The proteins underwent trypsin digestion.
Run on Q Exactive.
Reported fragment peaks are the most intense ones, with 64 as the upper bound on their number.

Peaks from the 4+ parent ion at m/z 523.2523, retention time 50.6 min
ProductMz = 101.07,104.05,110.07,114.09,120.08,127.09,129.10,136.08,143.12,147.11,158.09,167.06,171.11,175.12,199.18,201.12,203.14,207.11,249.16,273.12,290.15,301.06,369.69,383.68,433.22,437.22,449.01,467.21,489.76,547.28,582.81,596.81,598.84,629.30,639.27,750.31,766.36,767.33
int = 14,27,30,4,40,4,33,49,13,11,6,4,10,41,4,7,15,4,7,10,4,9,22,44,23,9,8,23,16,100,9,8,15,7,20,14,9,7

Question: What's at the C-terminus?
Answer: Arginine, written R.

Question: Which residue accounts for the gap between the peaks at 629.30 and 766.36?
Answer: Subtraction gives 137.06, which matches the residue mass of histidine (H) (137.06).

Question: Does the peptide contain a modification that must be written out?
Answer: No.

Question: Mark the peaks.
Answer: 175.12 -> y1, 290.15 -> y2, 437.22 -> y3, 639.27 -> y5, 767.33 -> y6, 629.30 -> b5, 766.36 -> b6, 383.68 -> b6++, 433.22 -> b7++, 489.76 -> b8++, 547.28 -> b9++, 596.81 -> b10++, 158.09 -> y1-NH3, 273.12 -> y2-NH3, 750.31 -> y6-NH3, 101.07 -> imm Q, 104.05 -> imm M, 110.07 -> imm H, 120.08 -> imm F

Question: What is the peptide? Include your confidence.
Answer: DRQQTHVLDVMQDSFDR (prob. 99%)

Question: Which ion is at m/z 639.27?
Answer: The identity of the m/z 639.27 peak is y5: the last 5 residues (DSFDR), charge 1+.

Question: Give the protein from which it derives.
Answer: Clusterin (CLU, Q29482), residues 165 to 181.

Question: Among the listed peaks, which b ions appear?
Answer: b5, b6, b7, b8, b9 and b10.

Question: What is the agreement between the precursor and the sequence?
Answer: That is an error of +7.4 ppm, since the calculated m/z is 523.2485.